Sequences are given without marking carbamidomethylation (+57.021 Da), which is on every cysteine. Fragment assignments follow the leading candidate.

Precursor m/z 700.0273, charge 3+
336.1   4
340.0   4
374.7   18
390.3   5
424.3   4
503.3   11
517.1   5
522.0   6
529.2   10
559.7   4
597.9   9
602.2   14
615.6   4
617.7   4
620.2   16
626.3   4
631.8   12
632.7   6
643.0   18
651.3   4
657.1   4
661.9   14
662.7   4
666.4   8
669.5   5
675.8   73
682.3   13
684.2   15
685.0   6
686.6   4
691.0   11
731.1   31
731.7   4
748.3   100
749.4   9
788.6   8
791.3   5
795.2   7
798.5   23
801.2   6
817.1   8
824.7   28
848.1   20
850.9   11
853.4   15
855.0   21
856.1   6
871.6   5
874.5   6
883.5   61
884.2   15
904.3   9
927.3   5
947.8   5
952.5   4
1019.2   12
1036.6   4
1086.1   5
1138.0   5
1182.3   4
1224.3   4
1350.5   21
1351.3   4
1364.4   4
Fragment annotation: 522.0 is y4; 651.3 is y5; 748.3 is y6; 374.7 is y6(2+); 424.3 is y7(2+); 904.3 is y8; 1019.2 is y9; 1182.3 is y10; 684.2 is y12(2+); 798.5 is y14(2+); 855.0 is y15(2+); 883.5 is y16(2+); 631.8 is y17(3+); 503.3 is b5; 602.2 is b6; 731.1 is b7; 597.9 is b11(2+); 1350.5 is b13; 675.8 is b13(2+); 853.4 is b16(2+); 749.4 is y6+i; 1351.3 is b13+i
Sequence: GFKGIVEGKYDGVPEEAFR (prob. 99%)
PTMs: none
Theoretical neutral mass: 2097.0531 Da
Mass error: +3.3 ppm
Matched intensity: 60%
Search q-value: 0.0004
Species: Trichococcus patagoniensis
Observed mass: 2097.060 Da
Order not shown by the fragments: G1-F2, G8-K9, A17-R19

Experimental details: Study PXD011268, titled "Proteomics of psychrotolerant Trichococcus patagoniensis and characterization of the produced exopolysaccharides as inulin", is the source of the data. Taxon: Trichococcus patagoniensis. Protein digestion was performed with trypsin. Spectra were recorded on LTQ Orbitrap using CID fragmentation. Fragment m/z values are accurate only to about 0.5.